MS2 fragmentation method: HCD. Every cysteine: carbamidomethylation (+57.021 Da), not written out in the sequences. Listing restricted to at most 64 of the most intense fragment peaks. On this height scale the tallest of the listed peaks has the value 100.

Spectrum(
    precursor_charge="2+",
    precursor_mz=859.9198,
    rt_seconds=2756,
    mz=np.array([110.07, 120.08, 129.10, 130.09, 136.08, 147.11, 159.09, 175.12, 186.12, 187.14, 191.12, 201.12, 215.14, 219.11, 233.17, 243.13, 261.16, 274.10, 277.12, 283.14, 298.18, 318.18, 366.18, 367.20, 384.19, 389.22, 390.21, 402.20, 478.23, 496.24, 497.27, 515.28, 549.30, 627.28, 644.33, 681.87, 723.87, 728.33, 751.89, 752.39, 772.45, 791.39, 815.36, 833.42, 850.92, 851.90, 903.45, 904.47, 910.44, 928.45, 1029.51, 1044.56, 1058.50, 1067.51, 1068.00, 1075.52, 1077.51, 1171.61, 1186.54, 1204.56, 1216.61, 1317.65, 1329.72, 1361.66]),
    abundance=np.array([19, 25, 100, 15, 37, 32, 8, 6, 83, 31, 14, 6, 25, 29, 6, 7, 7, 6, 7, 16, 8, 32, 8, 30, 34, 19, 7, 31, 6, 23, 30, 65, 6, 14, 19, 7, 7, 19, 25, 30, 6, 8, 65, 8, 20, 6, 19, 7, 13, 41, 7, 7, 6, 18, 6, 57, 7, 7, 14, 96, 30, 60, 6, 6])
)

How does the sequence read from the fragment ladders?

For precursor m/z 859.9198 and charge 2+: neutral mass 1717.825 Da.

y-ion series, C-terminus onward, starting at 19.018 (water plus a proton):
y1 147.11: +128.09 = K
y3 367.20: +220.09 = perhaps G + Y (order unknown)
y4 496.24: +129.04 = E
y5 627.28: +131.04 = M
y6 728.33: +101.05 = T
y7 815.36: +87.03 = S
y8 928.45: +113.09 = L/I
y9 1075.52: +147.07 = F
y10 1204.56: +129.04 = E
y11 1317.65: +113.09 = L/I
Gap between the last y ion and the whole peptide (MH+): 401.18 = a gap, not read here

The b ladder begins at 1.007 (a proton) and is read from the N-terminus:
b 274.10: +273.09 = perhaps S + W (order unknown)
b 402.20: +128.10 = K
b 515.28: +113.08 = L/I
b 644.33: +129.05 = E
b 791.39: +147.06 = F
b 904.47: +113.08 = L/I

Together the steps give {273.09}KLEFLSTME{220.09}K, with each open stretch written as its mass. L stands for leucine or isoleucine, which have the same mass.

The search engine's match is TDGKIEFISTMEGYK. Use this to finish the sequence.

TDG accounts for the 273.09 gap (calc. 273.096).
GY accounts for the 220.09 gap (calc. 220.085).
Whole peptide: calculated 1717.823 Da, measured 1717.825.

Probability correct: 0.99
Labelled peaks: 120.08: F immonium; 129.10: y1-H2O; 130.09: y1-NH3; 136.08: Y immonium; 147.11: y1; 186.12: int. GK; 201.12: int. IS; 215.14: int. IE-CO; 233.17: int. FI-CO; 243.13: int. IE; 261.16: int. FI; 274.10: b3; 277.12: int. EF; 367.20: y3; 384.19: b4-H2O; 402.20: b4; 478.23: y4-H2O; 496.24: y4; 497.27: b5-H2O; 515.28: b5; 627.28: y5; 644.33: b6; 728.33: y6; 751.89: y13++; 752.39: y13++ M+1; 791.39: b7; 815.36: y7; 850.92: prec-H2O++; 904.47: b8; 910.44: y8-H2O; 928.45: y8; 1058.50: y9-NH3; 1075.52: y9; 1186.54: y10-H2O; 1204.56: y10; 1317.65: y11